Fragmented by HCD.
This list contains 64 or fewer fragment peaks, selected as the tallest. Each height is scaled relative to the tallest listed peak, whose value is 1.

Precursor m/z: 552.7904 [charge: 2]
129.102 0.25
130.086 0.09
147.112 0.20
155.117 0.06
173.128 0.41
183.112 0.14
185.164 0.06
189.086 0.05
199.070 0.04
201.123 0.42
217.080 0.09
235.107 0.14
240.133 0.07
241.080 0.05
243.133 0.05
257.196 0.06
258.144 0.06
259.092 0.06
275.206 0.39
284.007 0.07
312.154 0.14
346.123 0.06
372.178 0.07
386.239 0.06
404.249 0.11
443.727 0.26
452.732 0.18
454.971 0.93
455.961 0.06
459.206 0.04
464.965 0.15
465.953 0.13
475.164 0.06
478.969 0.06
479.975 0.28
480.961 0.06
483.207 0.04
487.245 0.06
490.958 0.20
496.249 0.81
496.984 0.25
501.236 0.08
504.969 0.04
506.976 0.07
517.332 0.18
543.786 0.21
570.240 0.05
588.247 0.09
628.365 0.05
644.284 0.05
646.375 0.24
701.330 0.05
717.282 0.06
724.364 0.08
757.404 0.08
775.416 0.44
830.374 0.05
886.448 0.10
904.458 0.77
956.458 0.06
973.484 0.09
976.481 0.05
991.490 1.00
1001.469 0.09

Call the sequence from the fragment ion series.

For precursor m/z 552.7904 and charge 2+: neutral mass 1103.566 Da.

Series: y; read from: C-terminus; start: water plus a proton (19.018):
y1 147.112: +128.094 = K
y2 275.206: +128.094 = K
y3 404.249: +129.043 = E
y4 517.332: +113.083 = L/I
y5 646.375: +129.043 = E
y6 775.416: +129.041 = E
y7 904.458: +129.042 = E
y8 991.490: +87.032 = S
What is left from the last y ion to MH+: 113.08 = L/I

In the b series, reading runs from the N-terminus and begins at a proton (1.007):
b2 201.123: +200.116 = a gap (could be L/I + S, or T + V, in either order)
b4 459.206: +258.083 = perhaps E + E
b5 588.247: +129.041 = E
b6 701.330: +113.083 = L/I
b7 830.374: +129.044 = E
Going from the last b ion to the whole peptide (MH+ minus water): 256.19 = perhaps K + K

The matched peptide is LSEEELEKK, calculated mass 1103.571 Da. The masses do not tell L from I, so that choice is not read from the ladders.

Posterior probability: 99%
Peak annotations: 129.102: y1-H2O, 130.086: y1-NH3, 147.112: y1, 173.128: a2, 183.112: b2-H2O, 189.086: SE-CO internal, 199.070: SE-H2O internal, 201.123: b2, 217.080: SE internal, 240.133: EK-H2O internal, 241.080: EE-H2O internal, 243.133: EL internal, 257.196: y2-H2O, 258.144: EK internal, 259.092: EE internal, 275.206: y2, 312.154: b3-H2O, 346.123: SEE internal, 372.178: EEL internal, 386.239: y3-H2O, 404.249: y3, 443.727: y7-H2O++, 452.732: y7++, 459.206: b4, 475.164: SEEE internal, 487.245: y8-H2O++, 496.249: y8++, 517.332: y4, 543.786: prec-H2O++, 570.240: b5-H2O, 588.247: b5, 628.365: y5-H2O, 646.375: y5, 701.330: b6, 757.404: y6-H2O, 775.416: y6, 830.374: b7, 886.448: y7-H2O, 904.458: y7, 973.484: y8-H2O, 991.490: y8